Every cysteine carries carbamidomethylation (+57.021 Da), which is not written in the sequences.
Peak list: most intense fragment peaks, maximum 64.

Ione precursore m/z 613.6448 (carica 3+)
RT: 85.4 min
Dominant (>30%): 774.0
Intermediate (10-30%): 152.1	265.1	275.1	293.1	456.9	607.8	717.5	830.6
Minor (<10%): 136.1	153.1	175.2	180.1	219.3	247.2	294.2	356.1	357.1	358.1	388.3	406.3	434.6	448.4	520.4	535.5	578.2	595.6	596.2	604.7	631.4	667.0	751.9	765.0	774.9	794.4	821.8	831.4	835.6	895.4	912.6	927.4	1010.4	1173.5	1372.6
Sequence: [Acetyl]-HILTAAYDTGFRFER
Assignment confidence: probable
Precursor error: +0.8 ppm
Share of listed intensity explained: 77%
Bond coverage: 7 of 14
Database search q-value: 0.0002
Protein match: Vitellogenin 1 (vtg1, Q1LWN2)
Location: 1279-1293
Neutral mass: 1837.913 Da
Order not fixed by the main ion series: Y7-D8, T9-E14
Peak identities: {"imm Y": 136.1, "a1": 152.1, "y1": 175.2, "b1": 180.1, "a2": 265.1, "b2-H2O": 275.1, "b2": 293.1, "b3-H2O": 388.3, "b3": 406.3, "y7²⁺": 456.9, "y9²⁺": 596.2, "y11²⁺": 667.0, "y12²⁺": 717.5, "y13-H2O²⁺": 765.0, "y13²⁺": 774.0, "y14²⁺": 830.6, "y7": 912.6, "b8": 927.4}

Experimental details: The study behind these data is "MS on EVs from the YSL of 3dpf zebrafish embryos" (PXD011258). Taxonomy: Danio rerio. Sample details: material: extracellular vesicles. The sample was digested using trypsin. The measurements used LTQ Orbitrap as the mass spectrometer and HCD for fragmentation. Fragments were measured at unit resolution, so match them within 0.5 m/z.